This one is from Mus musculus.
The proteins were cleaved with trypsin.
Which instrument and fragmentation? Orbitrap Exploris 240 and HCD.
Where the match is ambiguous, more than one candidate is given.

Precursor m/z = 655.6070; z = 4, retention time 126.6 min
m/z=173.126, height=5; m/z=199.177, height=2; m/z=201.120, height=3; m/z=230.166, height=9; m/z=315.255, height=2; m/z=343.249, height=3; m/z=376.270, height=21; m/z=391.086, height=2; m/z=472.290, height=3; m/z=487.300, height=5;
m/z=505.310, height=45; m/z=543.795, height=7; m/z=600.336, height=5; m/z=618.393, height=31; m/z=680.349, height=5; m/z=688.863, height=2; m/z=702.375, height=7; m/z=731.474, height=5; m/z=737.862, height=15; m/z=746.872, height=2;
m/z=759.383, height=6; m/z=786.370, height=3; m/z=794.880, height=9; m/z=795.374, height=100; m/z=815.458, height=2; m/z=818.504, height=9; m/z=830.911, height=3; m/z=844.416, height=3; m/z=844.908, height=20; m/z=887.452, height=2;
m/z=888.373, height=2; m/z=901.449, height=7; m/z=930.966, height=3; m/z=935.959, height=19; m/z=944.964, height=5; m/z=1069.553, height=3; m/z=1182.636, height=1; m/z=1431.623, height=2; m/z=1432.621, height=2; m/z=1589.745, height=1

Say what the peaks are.
376.270 → y1 +K[TMT6plex]
505.310 → y2 +E
618.393 → y3 +L
731.474 → y4 +L
818.504 → y5 +S
343.249 → b1 +[TMT6plex]-I
472.290 → b2 +E
702.375 → b4 +TE
815.458 → b5 +L
543.795 → b7++ +RD
600.336 → b8++ +I
680.349 → b9++ +C[Carbamidomethyl]
737.862 → b10++ +N[Deamidated]
1589.745 → b11 +D
795.374 → b11++
844.908 → b12++ +V
901.449 → b13++ +L
944.964 → b14++ +S
487.300 → y2-H2O
1069.553 → b7-NH3
1182.636 → b8-NH3
786.370 → b11-H2O++
935.959 → b14-H2O++
315.255 → a1
173.126 → int(LS-CO)
201.120 → int(LS)
391.086 → int(C[Carbamidomethyl]N[Deamidated]D)
230.166 → intact tag

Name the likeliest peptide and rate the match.
* [TMT6plex]-IETELRDIC[Carbamidomethyl]N[Deamidated]DVLSLLEK[TMT6plex] 99%